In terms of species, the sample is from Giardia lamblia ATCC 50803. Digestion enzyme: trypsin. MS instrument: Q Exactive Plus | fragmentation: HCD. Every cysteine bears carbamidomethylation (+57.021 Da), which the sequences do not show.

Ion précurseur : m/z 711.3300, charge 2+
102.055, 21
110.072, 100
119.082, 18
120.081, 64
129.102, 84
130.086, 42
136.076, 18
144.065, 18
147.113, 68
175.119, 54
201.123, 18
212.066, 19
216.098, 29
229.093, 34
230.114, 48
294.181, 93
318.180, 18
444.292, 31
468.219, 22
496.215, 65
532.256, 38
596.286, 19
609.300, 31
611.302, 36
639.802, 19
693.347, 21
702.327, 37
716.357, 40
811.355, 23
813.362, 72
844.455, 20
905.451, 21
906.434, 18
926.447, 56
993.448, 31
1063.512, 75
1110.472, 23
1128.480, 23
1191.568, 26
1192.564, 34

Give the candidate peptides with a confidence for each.
(+42.01)-TSQHLSDTSEFK
Confidence: very strong

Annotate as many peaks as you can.
imm E (102.055); imm H (110.072); imm F (120.081); y1-18 (129.102); y1-17 (130.086); b1 (144.065); y1 (147.113); LS internal (201.123); SQ internal (216.098); y2 (294.181); a4 (468.219); b4 (496.215); y9(2+) (532.256); y10(2+) (596.286); b5 (609.300); y5 (611.302); y11(2+) (639.802); precursor-18(2+) (702.327); b7 (811.355); y7 (813.362); y8 (926.447); y9 (1063.512); b10-18 (1110.472); b10 (1128.480); y10 (1191.568); y10 isotope (1192.564)

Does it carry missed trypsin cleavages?
No, none.

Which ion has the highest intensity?
The peak at m/z 110.072 is imm H: the immonium ion of histidine.

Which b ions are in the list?
b1, b4, b5, b7 and b10.